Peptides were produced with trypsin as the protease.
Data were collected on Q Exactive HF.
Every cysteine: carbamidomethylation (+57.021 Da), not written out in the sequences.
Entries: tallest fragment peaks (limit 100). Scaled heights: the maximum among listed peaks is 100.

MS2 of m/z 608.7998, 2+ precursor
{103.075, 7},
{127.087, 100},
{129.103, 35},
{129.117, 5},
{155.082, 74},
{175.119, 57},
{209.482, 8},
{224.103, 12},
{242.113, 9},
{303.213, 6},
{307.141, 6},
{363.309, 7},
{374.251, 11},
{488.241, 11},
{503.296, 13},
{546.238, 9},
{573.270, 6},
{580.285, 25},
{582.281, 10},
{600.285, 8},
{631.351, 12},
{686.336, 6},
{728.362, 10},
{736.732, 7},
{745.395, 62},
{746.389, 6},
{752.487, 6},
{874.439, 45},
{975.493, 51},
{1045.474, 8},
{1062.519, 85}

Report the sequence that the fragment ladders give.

The 2+ precursor ion, m/z 608.7998, has neutral mass 1215.585 Da.

y ladder, starting at 19.018 for water plus a proton, read from the C-terminus:
y1 175.119: +156.101 = R
y2 303.213: +128.094 = K
y3 374.251: +71.038 = A
y4 503.296: +129.045 = E
y5 631.351: +128.055 = Q
y6 745.395: +114.044 = N
y7 874.439: +129.044 = E
y8 975.493: +101.054 = T
y9 1062.519: +87.026 = S
Interval from the last y ion to the full peptide (MH+): 154.07 = a mass that would fit G + P

The b series is read from the N-terminus and starts from a proton (1.007):
b2 155.082: +154.075 = a mass that would fit G + P
b3 242.113: +87.031 = S

The steps fix (154.075 Da)STENQEAKR, where a mass stands for residues that they leave open.

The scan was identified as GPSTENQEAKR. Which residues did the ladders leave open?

154.075: GP, 154.074 by calculation
Peptide mass: 1215.584 Da (calculated).

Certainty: almost certain
Identified fragments:
a2: 127.087
b2: 155.082
y1: 175.119
b3-H2O: 224.103
b3: 242.113
y2: 303.213
y3: 374.251
y8^2: 488.241
y4: 503.296
y10^2: 580.285
parent-NH3^2: 600.285
y5: 631.351
y6-NH3: 728.362
y6: 745.395
y7: 874.439
y8: 975.493
y9: 1062.519